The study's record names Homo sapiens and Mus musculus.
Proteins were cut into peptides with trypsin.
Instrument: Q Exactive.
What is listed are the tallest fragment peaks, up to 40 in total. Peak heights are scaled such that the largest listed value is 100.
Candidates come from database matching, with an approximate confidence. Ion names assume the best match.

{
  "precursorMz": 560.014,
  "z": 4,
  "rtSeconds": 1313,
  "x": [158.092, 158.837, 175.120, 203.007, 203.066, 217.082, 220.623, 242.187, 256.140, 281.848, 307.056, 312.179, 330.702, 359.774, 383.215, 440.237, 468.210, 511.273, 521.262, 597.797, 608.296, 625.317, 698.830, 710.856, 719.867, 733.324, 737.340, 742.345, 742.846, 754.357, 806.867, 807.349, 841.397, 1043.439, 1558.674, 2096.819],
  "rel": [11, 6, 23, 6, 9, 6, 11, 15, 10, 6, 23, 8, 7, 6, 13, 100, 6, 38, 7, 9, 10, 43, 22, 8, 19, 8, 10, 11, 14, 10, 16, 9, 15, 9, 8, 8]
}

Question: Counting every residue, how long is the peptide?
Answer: A total of 21 residues.

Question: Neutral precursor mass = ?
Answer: From (m/z − 1.00728) × 4 we get 2236.027 Da.

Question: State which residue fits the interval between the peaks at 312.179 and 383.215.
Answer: Measured gap 71.036 versus residue mass 71.037: a match to alanine (A).

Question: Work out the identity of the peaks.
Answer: 158.092 is y1-NH3, 175.120 is y1, 203.066 is internal-SD, 217.082 is internal-SE, 220.623 is y4++, 242.187 is b2, 256.140 is y5++, 312.179 is y2, 330.702 is b6-H2O++, 383.215 is y3, 440.237 is y4, 511.273 is y5, 597.797 is b11++, 608.296 is y6-NH3, 625.317 is y6, 698.830 is b13++, 737.340 is y7-NH3, 742.345 is b14++, 742.846 is b14++ M+1, 754.357 is y7, 806.867 is b15++, 841.397 is y8, 1043.439 is y10

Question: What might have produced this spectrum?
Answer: LKGNKHDDGTQSDSENAGAHR [confident, 99%]

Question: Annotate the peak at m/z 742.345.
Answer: m/z 742.345 is assigned as b14++, that is, the first 14 residues (LKGNKHDDGTQSDS), charge 2+.

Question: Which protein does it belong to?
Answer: Centrosomal protein of 170 kDa (CEP170, Q5SW79, Homo sapiens), residues 368 to 388 (other genes whose proteins hold it: 1).

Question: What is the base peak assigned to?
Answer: At m/z 440.237 the ion is y4, which denotes the last 4 residues (GAHR), charge 1+.